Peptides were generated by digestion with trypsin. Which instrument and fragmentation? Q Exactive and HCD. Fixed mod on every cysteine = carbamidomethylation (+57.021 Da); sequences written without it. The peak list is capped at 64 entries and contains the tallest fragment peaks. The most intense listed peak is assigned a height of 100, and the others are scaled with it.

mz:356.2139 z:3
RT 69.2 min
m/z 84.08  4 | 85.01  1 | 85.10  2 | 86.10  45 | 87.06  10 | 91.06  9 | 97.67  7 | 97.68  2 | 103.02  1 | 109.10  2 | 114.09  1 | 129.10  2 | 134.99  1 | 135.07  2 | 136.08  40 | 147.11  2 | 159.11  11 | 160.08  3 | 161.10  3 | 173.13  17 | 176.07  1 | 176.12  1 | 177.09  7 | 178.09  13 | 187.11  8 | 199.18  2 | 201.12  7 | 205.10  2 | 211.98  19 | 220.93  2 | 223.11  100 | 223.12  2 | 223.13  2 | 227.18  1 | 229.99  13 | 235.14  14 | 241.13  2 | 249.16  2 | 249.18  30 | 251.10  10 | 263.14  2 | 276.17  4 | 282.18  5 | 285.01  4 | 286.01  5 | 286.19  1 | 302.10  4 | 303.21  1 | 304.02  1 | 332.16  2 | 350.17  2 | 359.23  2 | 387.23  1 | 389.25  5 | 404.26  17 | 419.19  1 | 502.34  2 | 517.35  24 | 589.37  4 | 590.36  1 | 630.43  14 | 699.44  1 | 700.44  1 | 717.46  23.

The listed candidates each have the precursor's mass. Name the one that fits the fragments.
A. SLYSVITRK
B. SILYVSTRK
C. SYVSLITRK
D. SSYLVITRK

C, namely SYVSLITRK. Matching the b and y ions to the spectrum gives 5 for A, 5 for B, 9 for C and 4 for D.

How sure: high
Fragment assignments:
147.11 y1
303.21 y2
404.26 y3
517.35 y4
630.43 y5
717.46 y6
359.23 y6(2+)
251.10 b2
350.17 b3
129.10 y1-H2O
286.19 y2-NH3
387.23 y3-NH3
700.44 y6-NH3
332.16 b3-H2O
419.19 b4-H2O
223.11 a2
159.11 int VS-CO
173.13 int SL-CO
187.11 int VS
199.18 int LI-CO
201.12 int SL
227.18 int LI
235.14 int YV-CO
263.14 int YV
84.08 imm K-NH3
86.10 imm L/I
136.08 imm Y